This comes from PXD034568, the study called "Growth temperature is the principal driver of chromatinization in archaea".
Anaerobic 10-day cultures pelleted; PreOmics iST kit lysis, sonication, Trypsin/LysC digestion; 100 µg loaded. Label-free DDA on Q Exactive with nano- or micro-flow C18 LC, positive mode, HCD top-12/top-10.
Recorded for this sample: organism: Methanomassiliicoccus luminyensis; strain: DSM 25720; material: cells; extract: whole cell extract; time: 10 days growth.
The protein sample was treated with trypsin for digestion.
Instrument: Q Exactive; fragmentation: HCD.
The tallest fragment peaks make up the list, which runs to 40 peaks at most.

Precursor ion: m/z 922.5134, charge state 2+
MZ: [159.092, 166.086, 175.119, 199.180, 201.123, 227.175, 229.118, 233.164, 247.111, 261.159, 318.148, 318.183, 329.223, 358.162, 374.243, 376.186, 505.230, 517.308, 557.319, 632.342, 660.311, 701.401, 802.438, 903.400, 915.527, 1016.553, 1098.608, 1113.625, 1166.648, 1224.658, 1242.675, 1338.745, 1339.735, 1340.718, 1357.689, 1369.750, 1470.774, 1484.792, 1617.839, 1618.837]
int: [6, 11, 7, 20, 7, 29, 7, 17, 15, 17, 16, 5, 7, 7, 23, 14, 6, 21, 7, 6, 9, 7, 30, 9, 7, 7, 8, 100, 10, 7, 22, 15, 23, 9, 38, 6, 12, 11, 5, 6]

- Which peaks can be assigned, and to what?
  [(175.119, "y1 +R"), (517.308, "y4 +IQT"), (632.342, "y5 +D"), (802.438, "y7 +GL"), (915.527, "y8 +L"), (1113.625, "y10 +PT"), (557.319, "y10++"), (1242.675, "y11 +E"), (1357.689, "y12 +D"), (1470.774, "y13 +L"), (1617.839, "y14 +F"), (227.175, "b2 +IL"), (374.243, "b3 +F"), (1224.658, "y11-H2O"), (199.180, "a2"), (201.123, "LD-CO internal"), (229.118, "LD internal"), (233.164, "LF-CO internal"), (261.159, "LF internal"), (358.162, "LDE internal"), (376.186, "FLD internal"), (505.230, "FLDE internal"), (1618.837, "y14 13C")]

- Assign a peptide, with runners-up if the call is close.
  ILFLDEPTLGLDIQTR
Certainty: 0.99